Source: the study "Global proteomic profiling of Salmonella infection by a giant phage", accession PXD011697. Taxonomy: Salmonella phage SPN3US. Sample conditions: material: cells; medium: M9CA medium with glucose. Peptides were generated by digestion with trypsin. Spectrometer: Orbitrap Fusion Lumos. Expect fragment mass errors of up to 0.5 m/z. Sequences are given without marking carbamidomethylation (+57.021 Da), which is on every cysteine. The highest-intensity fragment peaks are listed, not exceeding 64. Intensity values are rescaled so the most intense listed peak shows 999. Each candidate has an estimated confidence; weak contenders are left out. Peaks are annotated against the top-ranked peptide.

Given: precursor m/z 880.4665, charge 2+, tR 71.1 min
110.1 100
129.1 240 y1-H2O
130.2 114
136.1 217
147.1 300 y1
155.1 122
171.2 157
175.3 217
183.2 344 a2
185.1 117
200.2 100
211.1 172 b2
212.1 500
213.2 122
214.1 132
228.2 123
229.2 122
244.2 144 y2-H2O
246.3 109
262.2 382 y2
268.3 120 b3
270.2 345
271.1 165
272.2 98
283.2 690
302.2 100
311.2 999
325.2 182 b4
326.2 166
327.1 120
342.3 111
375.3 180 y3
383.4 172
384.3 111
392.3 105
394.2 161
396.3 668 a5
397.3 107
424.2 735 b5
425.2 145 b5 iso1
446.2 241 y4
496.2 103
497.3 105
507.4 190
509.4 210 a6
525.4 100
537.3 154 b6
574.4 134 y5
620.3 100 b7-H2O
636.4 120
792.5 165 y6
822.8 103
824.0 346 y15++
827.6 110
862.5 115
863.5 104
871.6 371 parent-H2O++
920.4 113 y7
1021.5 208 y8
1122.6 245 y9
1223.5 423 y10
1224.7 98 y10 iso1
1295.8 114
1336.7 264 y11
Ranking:
- LPGGVITTTQW(diox)QAIDK | 0.90
Calculated mass: 1758.9152 Da
Precursor mass error: +1.8 ppm
Intensity explained: 49%
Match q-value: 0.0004